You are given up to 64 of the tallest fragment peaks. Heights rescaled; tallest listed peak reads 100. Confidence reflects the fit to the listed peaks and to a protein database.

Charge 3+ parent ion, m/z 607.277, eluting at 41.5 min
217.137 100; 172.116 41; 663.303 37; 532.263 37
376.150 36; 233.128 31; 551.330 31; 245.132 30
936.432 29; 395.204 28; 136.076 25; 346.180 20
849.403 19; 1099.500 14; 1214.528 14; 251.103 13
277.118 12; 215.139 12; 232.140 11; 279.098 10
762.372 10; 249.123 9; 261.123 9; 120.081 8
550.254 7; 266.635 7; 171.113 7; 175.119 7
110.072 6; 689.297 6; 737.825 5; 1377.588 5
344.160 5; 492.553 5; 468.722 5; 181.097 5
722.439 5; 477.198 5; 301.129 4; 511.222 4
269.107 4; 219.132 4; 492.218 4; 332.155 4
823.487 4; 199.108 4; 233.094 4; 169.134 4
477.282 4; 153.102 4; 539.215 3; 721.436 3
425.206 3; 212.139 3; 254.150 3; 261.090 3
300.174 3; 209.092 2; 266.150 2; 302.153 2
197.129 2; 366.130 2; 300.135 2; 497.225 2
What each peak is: {"175.119": "y1 +R", "232.140": "y2 +G", "395.204": "y3 +Y", "532.263": "y4 +H", "266.635": "y4 2+", "663.303": "y5 +M", "332.155": "y5 2+", "762.372": "y6 +V", "849.403": "y7 +S", "425.206": "y7 2+", "936.432": "y8 +S", "468.722": "y8 2+", "1099.500": "y9 +Y", "550.254": "y9 2+", "1214.528": "y10 +D", "1377.588": "y11 +Y", "689.297": "y11 2+", "737.825": "y12 2+ +P", "492.218": "y12 3+", "245.132": "b2 +ML", "346.180": "b3 +T", "217.137": "a2", "171.113": "internal TP-CO", "181.097": "internal TP-H2O", "197.129": "internal LT-H2O", "199.108": "internal TP", "215.139": "internal LT", "233.094": "internal YS-H2O", "233.128": "internal PY-CO", "251.103": "internal YS", "261.123": "internal PY", "269.107": "internal MH", "279.098": "internal YD", "301.129": "internal HY", "366.130": "internal DYS", "376.150": "internal PYD", "477.198": "internal TPYD", "539.215": "internal PYDY", "110.072": "imm H", "136.076": "imm Y", "492.553": "y12 3+ iso1"}
Peptide call: MLTPYDYSSVMHYGR
ID confidence: very high
Could also be: none
Modifications: none
Calculated mass: 1818.8069 Da
Matched intensity: 79%
Cleavages seen: 13 of 14
Protein's organism: Homo sapiens

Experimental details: The sample comes from Homo sapiens. For these spectra the fragmentation method was HCD.